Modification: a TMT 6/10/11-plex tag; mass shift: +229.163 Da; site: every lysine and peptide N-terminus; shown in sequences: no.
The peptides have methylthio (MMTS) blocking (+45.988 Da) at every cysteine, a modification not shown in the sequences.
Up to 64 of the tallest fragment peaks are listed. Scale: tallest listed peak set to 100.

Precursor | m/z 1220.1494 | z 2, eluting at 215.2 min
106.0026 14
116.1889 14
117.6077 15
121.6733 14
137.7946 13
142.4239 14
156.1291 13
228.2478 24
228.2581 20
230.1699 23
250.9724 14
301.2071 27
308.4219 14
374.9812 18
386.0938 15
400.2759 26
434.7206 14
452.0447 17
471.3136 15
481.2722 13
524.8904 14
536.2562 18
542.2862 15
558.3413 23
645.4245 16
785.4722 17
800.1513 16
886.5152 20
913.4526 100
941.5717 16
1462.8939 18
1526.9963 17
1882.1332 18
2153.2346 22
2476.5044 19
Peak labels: y8 at 913.4526, b1 +A at 301.2071, b2 +V at 400.2759, b3 +A at 471.3136, b4 +S at 558.3413, b6 +LN at 785.4722, b7 +T at 886.5152, whole tag at 230.1699
Putative peptide: AVASLNTPFIPADPNVPAMER, 90%
Molecular formula: C106[13C]4H176N27[15N]O32S | Calculated monoisotopic mass: 2438.2831 Da | Protein: ADAM metallopeptidase domain 2 (ADAM2, A0A5F9DME9)

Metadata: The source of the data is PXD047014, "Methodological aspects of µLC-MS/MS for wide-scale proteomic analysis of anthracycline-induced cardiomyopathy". The sample was obtained from Oryctolagus cuniculus. Cleavage enzyme: trypsin. MS/MS on Q Exactive, fragmentation by HCD.